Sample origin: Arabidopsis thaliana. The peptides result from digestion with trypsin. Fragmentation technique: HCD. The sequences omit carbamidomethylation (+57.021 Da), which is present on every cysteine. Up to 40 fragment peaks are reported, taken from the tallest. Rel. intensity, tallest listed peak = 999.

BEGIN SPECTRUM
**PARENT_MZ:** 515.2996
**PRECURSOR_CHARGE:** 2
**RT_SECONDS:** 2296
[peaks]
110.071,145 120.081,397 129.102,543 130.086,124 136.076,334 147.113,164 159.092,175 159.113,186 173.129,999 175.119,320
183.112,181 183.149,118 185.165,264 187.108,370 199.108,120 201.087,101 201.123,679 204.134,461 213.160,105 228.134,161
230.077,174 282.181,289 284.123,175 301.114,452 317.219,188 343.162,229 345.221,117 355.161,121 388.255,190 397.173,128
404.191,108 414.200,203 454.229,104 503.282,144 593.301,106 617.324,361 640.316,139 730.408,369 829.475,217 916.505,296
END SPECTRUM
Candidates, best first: unassigned